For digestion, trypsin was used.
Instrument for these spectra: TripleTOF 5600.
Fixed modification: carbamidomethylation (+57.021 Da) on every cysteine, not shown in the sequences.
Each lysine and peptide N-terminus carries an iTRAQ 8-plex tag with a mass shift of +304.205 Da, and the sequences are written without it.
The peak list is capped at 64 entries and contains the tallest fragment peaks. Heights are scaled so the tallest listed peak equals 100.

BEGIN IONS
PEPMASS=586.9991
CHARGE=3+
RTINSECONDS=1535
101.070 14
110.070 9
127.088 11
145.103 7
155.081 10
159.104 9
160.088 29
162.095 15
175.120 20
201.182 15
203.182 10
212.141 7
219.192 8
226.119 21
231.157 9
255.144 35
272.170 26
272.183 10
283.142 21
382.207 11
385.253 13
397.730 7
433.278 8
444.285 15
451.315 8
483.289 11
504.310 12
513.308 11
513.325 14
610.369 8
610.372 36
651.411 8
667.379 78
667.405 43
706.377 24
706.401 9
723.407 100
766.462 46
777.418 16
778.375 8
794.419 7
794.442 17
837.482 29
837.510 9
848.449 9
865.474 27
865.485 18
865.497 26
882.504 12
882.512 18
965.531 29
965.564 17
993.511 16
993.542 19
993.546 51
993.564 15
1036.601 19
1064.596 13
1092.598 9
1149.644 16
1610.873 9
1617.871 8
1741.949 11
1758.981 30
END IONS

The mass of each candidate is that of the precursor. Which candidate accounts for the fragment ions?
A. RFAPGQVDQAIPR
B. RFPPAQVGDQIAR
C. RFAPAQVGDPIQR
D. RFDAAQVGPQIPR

D
The b and y ions that match come to 4 for A, 2 for B, 3 for C and 18 for D.

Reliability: secure, 99%
What each peak is: y1 (175.120), y2 (272.170), y3 (385.253), y4 (513.308), y5 (610.369), y6 (667.379), y7 (766.462), y9 (965.564), y9²⁺ (483.289), y10 (1036.601), b1²⁺ (231.157), b3 (723.407), b4 (794.442), b4²⁺ (397.730), b5 (865.485), b6 (993.542), b7 (1092.598), b8 (1149.644), y2-NH3 (255.144), b3-NH3 (706.377), b4-NH3 (777.418), b5-NH3 (848.449), int GP-CO (127.088), int GP (155.081), int PQ (226.119), int GPQ (283.142), int QVGP (382.207), Q immonium (101.070)